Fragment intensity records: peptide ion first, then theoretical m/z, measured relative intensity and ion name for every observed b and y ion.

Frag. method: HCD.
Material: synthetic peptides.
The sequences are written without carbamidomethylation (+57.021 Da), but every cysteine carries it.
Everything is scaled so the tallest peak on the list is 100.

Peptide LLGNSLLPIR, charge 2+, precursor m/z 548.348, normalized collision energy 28
175.1190 3 y(1)+
227.1754 32 b(2)+
284.1969 6 b(3)+
288.2030 1 y(2)+
385.2558 37 y(3)+
398.2398 4 b(4)+
406.7531 1 y(7)++
435.2638 1 y(8)++
485.2718 4 b(5)+
491.8058 6 y(9)++
498.3398 23 y(4)+
598.3559 4 b(6)+
611.4239 17 y(5)+
698.4559 18 y(6)+
711.4399 1 b(7)+
808.4927 1 b(8)+
812.4988 10 y(7)+
869.5203 100 y(8)+
921.5768 1 b(9)+
982.6044 8 y(9)+

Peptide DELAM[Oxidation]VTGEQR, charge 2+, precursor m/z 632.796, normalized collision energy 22
175.1190 8 y(1)+
245.0768 62 b(2)+
303.1775 19 y(2)+
358.1609 61 b(3)+
418.7002 10 y(7)++
429.1980 43 b(4)+
432.2201 9 y(3)+
454.2187 27 y(8)++
489.2416 61 y(4)+
510.7608 84 y(9)++
575.2820 3 y(10)++
576.2334 39 b(5)+
590.2892 100 y(5)+
675.3018 40 b(6)+
689.3577 66 y(6)+
776.3495 29 b(7)+
833.3710 2 b(8)+
836.3931 95 y(7)+
907.4302 91 y(8)+
962.4135 7 b(9)+
1020.5143 17 y(9)+
1090.4722 4 b(10)+

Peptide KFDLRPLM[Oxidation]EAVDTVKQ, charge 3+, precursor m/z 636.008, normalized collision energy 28
147.0764 100 y(1)+
275.1714 61 y(2)+
276.1707 10 b(2)+
374.2398 2 y(3)+
391.1976 13 b(3)+
475.2875 15 y(4)+
509.2811 3 b(8)++
573.8024 6 b(9)++
590.3144 9 y(5)+
609.3210 26 b(10)++
623.8210 2 y(11)++
658.8552 19 b(11)++
660.3828 4 b(5)+
689.3828 7 y(6)+
701.8716 8 y(12)++
716.3687 43 b(12)++
758.4136 55 y(13)++
760.4199 4 y(7)+
766.8925 49 b(13)++
815.9271 41 y(14)++
816.4267 87 b(14)++
880.4742 36 b(15)++
889.4613 63 y(15)++
889.4625 63 y(8)+
1316.7031 2 b(11)+

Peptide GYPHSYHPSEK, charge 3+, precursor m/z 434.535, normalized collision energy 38
147.1128 39 y(1)+
221.0921 4 b(2)+
230.6237 25 y(4)++
276.1554 20 y(2)+
363.1874 34 y(3)+
460.2402 100 y(4)+
492.7303 27 y(8)++
597.2991 8 y(5)+
847.3945 25 y(7)+

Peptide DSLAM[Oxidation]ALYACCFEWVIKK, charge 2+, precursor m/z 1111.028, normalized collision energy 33
147.1128 16 y(1)+
203.0663 11 b(2)+
275.2078 62 y(2)+
316.1503 61 b(3)+
387.1874 92 b(4)+
388.2918 48 y(3)+
487.3603 47 y(4)+
534.2228 46 b(5)+
605.2599 92 b(6)+
635.3096 3 y(9)++
673.4396 56 y(5)+
718.3440 36 b(7)+
752.3598 5 y(11)++
802.4822 16 y(6)+
808.9018 4 y(12)++
844.4203 4 y(13)++
881.4073 15 b(8)+
917.9380 10 y(14)++
949.5505 15 y(7)+
952.4445 9 b(9)+
1109.5812 27 y(8)+
1269.6118 60 y(9)+
1340.6489 100 y(10)+
1503.7123 98 y(11)+
1616.7964 37 y(12)+
1687.8335 17 y(13)+
1834.8689 3 y(14)+

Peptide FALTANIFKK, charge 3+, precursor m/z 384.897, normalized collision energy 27
147.1128 17 y(1)+
219.1128 53 b(2)+
275.2078 22 y(2)+
325.2052 3 y(5)++
332.1969 5 b(3)+
360.7238 10 y(6)++
411.2476 56 y(7)++
422.2762 37 y(3)+
433.2445 6 b(4)+
467.7896 43 y(8)++
503.3082 27 y(9)++
535.3602 20 y(4)+
649.4032 39 y(5)+
720.4403 72 y(6)+
731.4086 2 b(7)+
821.4880 100 y(7)+
934.5720 3 y(8)+

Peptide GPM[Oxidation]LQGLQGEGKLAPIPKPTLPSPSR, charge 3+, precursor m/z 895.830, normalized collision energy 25
155.0815 6 b(2)+
175.1190 6 y(1)+
302.1169 41 b(3)+
359.2037 3 y(3)+
415.2010 42 b(4)+
427.7402 13 y(8)++
540.3140 78 y(10)++
543.2595 59 b(5)+
600.2810 11 b(6)+
645.3824 45 y(12)++
656.3726 7 y(6)+
663.3477 6 b(13)++
680.9010 15 y(13)++
698.8663 26 b(14)++
713.3651 19 b(7)+
737.4431 4 y(14)++
747.3927 9 b(15)++
803.9347 19 b(16)++
830.0012 18 y(16)++
841.4236 18 b(8)+
854.4730 100 y(8)+
894.5225 11 y(17)++
898.4451 4 b(9)+
916.5085 11 b(18)++
923.0333 49 y(18)++
982.5680 8 y(9)+
987.0626 31 y(19)++
1027.4877 9 b(10)+
1043.6046 13 y(20)++
1072.1008 70 b(21)++
1072.1154 70 y(21)++
1079.6207 80 y(10)+
1192.6866 21 y(23)++
1192.7048 21 y(11)+
1212.6041 3 b(12)+
1289.7576 40 y(12)+
1325.6882 4 b(13)+
1360.7947 6 y(13)+
1396.7253 14 b(14)+
1473.8788 4 y(14)+
1606.8622 12 b(16)+

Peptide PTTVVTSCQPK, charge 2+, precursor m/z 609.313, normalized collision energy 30
147.1128 2 y(1)+
199.1077 38 b(2)+
244.1656 22 y(2)+
300.1554 26 b(3)+
372.2242 5 y(3)+
399.2238 33 b(4)+
410.2051 3 y(7)++
459.7393 1 y(8)++
498.2922 12 b(5)+
510.2632 1 y(9)++
532.2548 9 y(4)+
560.7870 1 y(10)++
599.3399 2 b(6)+
619.2868 23 y(5)+
720.3345 81 y(6)+
819.4029 100 y(7)+
918.4713 37 y(8)+
974.4612 2 b(9)+
1019.5190 70 y(9)+
1120.5667 29 y(10)+

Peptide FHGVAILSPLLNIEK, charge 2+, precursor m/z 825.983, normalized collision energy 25
147.1128 1 y(1)+
276.1554 2 y(2)+
285.1346 22 b(2)+
342.1561 6 b(3)+
389.2395 1 y(3)+
413.2345 3 b(8)++
441.2245 10 b(4)+
503.2824 2 y(4)+
512.2616 9 b(5)+
574.8450 1 b(11)++
616.3665 1 y(5)+
625.3456 12 b(6)+
631.8664 1 b(12)++
688.4084 1 b(13)++
738.4297 9 b(7)+
752.4483 6 y(14)++
826.5033 100 y(7)+
913.5353 13 y(8)+
1026.6194 12 y(9)+
1035.5986 1 b(10)+
1139.7035 7 y(10)+
1148.6826 1 b(11)+
1210.7406 13 y(11)+
1262.7256 1 b(12)+
1309.8090 3 y(12)+
1366.8304 16 y(13)+
1375.8097 1 b(13)+
1504.8522 1 b(14)+

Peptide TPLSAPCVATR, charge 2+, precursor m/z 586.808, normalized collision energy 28
175.1190 5 y(1)+
199.1077 19 b(2)+
276.1666 1 y(2)+
312.1918 18 b(3)+
347.2037 3 y(3)+
352.1814 11 y(6)++
387.7000 4 y(7)++
399.2238 11 b(4)+
446.2722 1 y(4)+
470.2609 11 b(5)+
487.7580 3 y(9)++
536.2844 40 y(10)++
606.3028 3 y(5)+
703.3556 100 y(6)+
774.3927 33 y(7)+
861.4247 76 y(8)+
974.5088 32 y(9)+
1071.5615 2 y(10)+

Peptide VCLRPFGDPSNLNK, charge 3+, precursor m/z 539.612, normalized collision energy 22
147.1128 2 y(1)+
260.1064 24 b(2)+
261.1557 2 y(2)+
265.1494 2 b(4)++
313.6758 1 b(5)++
336.6874 20 y(6)++
373.1904 1 b(3)+
374.2398 1 y(3)+
387.2100 3 b(6)++
394.2009 2 y(7)++
415.7207 1 b(7)++
473.2342 19 b(8)++
488.2827 1 y(4)+
521.7606 1 b(9)++
529.2915 2 b(4)+
544.7722 3 y(10)++
565.2766 1 b(10)++
575.3148 2 y(5)+
622.2980 2 b(11)++
622.8228 11 y(11)++
672.3675 20 y(6)+
678.8401 2 b(12)++
679.3647 100 y(12)++
735.8616 1 b(13)++
759.3801 54 y(13)++
773.4127 1 b(6)+
787.3945 1 y(7)+
830.4341 1 b(7)+
844.4159 2 y(8)+
945.4611 8 b(8)+
991.4843 1 y(9)+
1088.5371 1 y(10)+

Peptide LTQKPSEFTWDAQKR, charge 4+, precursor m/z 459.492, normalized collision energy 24
175.1190 1 y(1)+
215.1390 13 b(2)+
216.1399 1 y(3)++
251.6584 7 y(4)++
303.2139 1 y(2)+
309.1719 1 y(5)++
343.1976 1 b(3)+
351.1822 2 y(8)+++
392.7136 1 b(7)++
394.1964 1 y(9)+++
402.2116 5 y(6)++
431.2725 2 y(3)+
452.7354 10 y(7)++
455.5580 2 y(11)+++
498.2563 7 y(12)+++
502.3096 4 y(4)+
516.7717 1 b(9)++
526.2696 10 y(8)++
540.9425 17 y(13)+++
554.2825 1 b(14)+++
574.6251 100 y(14)+++
590.7909 2 y(9)++
617.3365 8 y(5)+
634.3069 3 y(10)++
655.3774 1 b(6)+
667.3248 1 b(11)++
682.8333 48 y(11)++
746.8808 11 y(12)++
784.4199 1 b(7)+
803.4158 5 y(6)+
904.4636 2 y(7)+
931.4883 1 b(8)+
1051.5320 1 y(8)+
1267.6066 1 y(10)+

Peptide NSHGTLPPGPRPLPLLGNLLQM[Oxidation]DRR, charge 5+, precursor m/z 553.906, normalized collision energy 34
166.1137 31 y(2)++
175.1190 11 y(1)+
331.2201 16 y(2)+
354.1772 6 b(7)++
361.1741 3 y(5)++
417.7162 7 y(6)++
442.2422 7 b(13)+++
474.2582 4 y(7)++
481.2697 3 y(12)+++
531.2797 11 y(8)++
557.7913 2 b(11)++
559.7904 44 y(9)++
593.2824 2 y(4)+
616.3324 22 y(10)++
635.6999 5 y(16)+++
654.7070 13 y(17)+++
662.8597 61 b(13)++
672.8745 7 y(11)++
682.3933 3 b(20)+++
687.0580 100 y(18)+++
707.3471 9 b(7)+
711.3860 3 b(14)++
721.4008 4 y(12)++
725.0795 4 b(21)+++
767.9281 18 b(15)++

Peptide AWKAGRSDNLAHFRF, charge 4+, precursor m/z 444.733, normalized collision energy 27
166.0863 88 y(1)+
258.1237 15 b(2)+
303.6610 16 y(4)++
322.1874 5 y(2)+
339.1795 5 y(5)++
379.2088 3 b(7)++
440.5583 4 y(11)+++
457.2558 4 b(4)+
464.2373 33 y(12)+++
469.2558 19 y(3)+
493.7438 13 b(9)++
506.9357 100 y(13)+++
550.2858 10 b(10)++
568.9621 18 y(14)+++
606.3147 30 y(4)+
660.3338 5 y(11)++
677.3518 9 y(5)+
695.8524 27 y(12)++
759.8998 6 y(13)++